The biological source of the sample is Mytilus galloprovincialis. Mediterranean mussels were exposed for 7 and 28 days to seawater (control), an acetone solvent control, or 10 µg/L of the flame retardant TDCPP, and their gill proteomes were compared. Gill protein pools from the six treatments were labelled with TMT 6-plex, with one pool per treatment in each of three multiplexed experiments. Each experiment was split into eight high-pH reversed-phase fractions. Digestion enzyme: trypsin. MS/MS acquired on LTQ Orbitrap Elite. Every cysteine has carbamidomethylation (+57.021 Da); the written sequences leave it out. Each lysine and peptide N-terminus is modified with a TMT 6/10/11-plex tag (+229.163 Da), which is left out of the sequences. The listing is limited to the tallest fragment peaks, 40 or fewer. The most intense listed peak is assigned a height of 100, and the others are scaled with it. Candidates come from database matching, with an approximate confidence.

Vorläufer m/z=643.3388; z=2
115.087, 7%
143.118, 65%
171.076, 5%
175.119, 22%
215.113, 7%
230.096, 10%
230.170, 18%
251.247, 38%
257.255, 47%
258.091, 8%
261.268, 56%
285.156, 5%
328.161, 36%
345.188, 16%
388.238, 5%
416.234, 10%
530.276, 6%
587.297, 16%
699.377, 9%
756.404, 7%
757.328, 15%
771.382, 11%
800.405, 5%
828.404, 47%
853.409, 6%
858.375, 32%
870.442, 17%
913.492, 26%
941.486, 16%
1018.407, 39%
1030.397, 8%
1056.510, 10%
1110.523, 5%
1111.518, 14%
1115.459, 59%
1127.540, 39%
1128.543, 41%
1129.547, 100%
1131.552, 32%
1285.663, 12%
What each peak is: [(175.12, "y1 +R"), (345.19, "y3 +P[Oxidation]G"), (699.38, "y7"), (756.40, "y8 +G"), (870.44, "y9 +N"), (416.23, "b2 +GE"), (530.28, "b3 +N"), (587.30, "b4 +G"), (771.38, "b6 +PS"), (828.40, "b7 +G"), (941.49, "b8 +L"), (215.11, "y2-NH3"), (328.16, "y3-NH3"), (853.41, "y9-NH3"), (388.24, "a2"), (800.41, "a7"), (913.49, "a8"), (1285.66, "prec"), (230.17, "cleaved tag")]
First choice: GENGPSGLP[Oxidation]GR
Posterior probability: 0.75
Runners-up: none close
Observed mass: 1284.663 Da